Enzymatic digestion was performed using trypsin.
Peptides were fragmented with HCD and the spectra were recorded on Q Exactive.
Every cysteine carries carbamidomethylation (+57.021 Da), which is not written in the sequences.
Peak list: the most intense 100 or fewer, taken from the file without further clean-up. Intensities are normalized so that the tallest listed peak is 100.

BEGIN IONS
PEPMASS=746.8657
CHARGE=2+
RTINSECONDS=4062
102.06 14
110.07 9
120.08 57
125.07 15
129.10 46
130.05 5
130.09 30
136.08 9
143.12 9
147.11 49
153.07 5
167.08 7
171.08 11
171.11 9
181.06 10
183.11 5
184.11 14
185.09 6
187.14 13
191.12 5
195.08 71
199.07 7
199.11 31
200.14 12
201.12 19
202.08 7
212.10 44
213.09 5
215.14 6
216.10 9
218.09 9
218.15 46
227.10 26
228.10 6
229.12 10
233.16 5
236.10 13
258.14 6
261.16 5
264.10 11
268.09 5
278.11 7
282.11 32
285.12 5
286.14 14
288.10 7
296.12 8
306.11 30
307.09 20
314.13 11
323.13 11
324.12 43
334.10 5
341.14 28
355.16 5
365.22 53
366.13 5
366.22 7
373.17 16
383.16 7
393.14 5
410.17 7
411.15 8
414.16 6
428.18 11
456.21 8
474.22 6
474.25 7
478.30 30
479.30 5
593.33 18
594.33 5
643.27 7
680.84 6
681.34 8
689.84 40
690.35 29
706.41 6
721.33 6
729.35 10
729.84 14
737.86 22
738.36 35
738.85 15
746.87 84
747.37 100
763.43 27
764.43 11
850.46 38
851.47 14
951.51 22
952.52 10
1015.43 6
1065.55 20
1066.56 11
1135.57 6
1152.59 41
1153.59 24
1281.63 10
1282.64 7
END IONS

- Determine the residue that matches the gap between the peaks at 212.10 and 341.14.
  The gap is 129.04, which matches glutamate (E), residue mass 129.04.

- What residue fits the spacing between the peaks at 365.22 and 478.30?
  The distance between the peaks is 113.08, which fits the residue mass of leucine or isoleucine (L/I), 113.08.

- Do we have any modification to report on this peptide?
  No, nothing to report.

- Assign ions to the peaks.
  102.06,imm. E
120.08,imm. F
129.10,y1-H2O
130.09,y1-NH3
143.12,internal GL-CO
147.11,y1
171.11,internal GL
184.11,a2
195.08,b2-NH3
199.11,internal PE-CO
200.14,y2-H2O
201.12,y2-NH3
202.08,internal SN
212.10,b2
216.10,internal NT
218.15,y2
227.10,internal PE
229.12,internal LD
233.16,internal IF-CO
258.14,internal SGL
261.16,internal IF
286.14,internal GLD
296.12,internal PES-H2O
314.13,internal PES
323.13,b3-H2O
324.12,b3-NH3
341.14,b3
365.22,y3
366.22,y3 13C
373.17,internal SGLD
410.17,b4-H2O
411.15,b4-NH3
428.18,b4
478.30,y4
479.30,y4 13C
593.33,y5
594.33,y5 13C
643.27,b6
680.84,y13-H2O^2
681.34,y13-NH3^2
689.84,y13^2
690.35,y13^2 13C
706.41,y6
737.86,parent-H2O^2
738.36,parent-NH3^2
738.85,parent-NH3^2 13C
746.87,parent^2
747.37,parent^2 13C
763.43,y7
764.43,y7 13C
850.46,y8
851.47,y8 13C
951.51,y9
952.52,y9 13C
1015.43,b10
1065.55,y10
1066.56,y10 13C
1135.57,y11-NH3
1152.59,y11
1153.59,y11 13C
1281.63,y12
1282.64,y12 13C

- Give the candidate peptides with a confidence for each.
  NPESNTSGLDIFAK
Confidence: near certain, 99%

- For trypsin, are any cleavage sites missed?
  No.

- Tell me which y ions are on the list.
  y1, y2, y3, y4, y5, y6, y7, y8, y9, y10, y11, y12 and y13.